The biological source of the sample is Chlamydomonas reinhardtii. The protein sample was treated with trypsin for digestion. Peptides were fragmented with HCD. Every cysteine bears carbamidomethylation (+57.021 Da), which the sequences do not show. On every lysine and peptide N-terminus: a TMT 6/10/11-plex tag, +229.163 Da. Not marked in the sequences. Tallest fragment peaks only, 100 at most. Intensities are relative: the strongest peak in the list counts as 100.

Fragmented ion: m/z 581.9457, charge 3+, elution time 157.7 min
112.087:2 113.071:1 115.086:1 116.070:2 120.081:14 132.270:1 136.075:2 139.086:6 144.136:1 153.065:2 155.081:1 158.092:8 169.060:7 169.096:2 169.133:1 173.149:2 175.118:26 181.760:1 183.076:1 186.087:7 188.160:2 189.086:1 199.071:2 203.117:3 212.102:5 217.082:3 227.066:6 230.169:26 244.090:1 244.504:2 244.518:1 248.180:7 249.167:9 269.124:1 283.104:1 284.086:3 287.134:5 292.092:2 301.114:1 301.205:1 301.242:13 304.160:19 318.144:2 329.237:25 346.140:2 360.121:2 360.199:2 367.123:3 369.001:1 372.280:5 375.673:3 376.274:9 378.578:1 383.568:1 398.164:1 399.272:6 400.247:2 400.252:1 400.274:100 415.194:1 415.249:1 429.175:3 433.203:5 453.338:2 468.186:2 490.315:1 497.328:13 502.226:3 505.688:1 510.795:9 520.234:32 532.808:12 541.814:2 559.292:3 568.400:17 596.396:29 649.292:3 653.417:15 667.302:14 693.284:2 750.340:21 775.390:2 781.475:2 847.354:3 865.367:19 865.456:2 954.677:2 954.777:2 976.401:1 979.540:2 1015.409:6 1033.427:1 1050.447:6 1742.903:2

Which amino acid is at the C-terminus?
That is arginine (R).

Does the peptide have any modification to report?
Yes, report phosphorylation on T8.

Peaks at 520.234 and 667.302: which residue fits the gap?
Peak-to-peak difference 147.068; matches phenylalanine (F), residue mass 147.068.

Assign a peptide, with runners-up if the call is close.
{"VAPVGQDT(ph)FSEER": "very high, 99%"}

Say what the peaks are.
400.27 b2 | 520.23 y4 | 596.40 b4 | 230.17 cleaved tag | 175.12 y1 | 329.24 b1 | 750.34 y6-H3PO4 | 865.37 y7-H3PO4 | 304.16 y2 | 568.40 a4 | 653.42 b5 | 667.30 y5 | 120.08 Imm-F | 497.33 b3 | 301.24 a1 | 158.09 y1-NH3 | 186.09 int. GQ | 1050.45 y9-H3PO4 | 372.28 a2 | 433.20 y3 | 287.13 y2-NH3 | 502.23 y4-H2O | 375.67 y6-H3PO4++ | 217.08 int. SE | 649.29 y5-H2O | 979.54 b8-H3PO4 | 112.09 Imm-R-NH3 | 169.10 int. AP | 199.07 int. SE-H2O | 781.48 b6 | 415.19 y3-H2O | 244.09 int. QD | 301.11 int. GQD | 189.09 int. SE-CO

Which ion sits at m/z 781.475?
At m/z 781.475: b6, corresponding to the first 6 residues (VAPVGQ), charge 1+.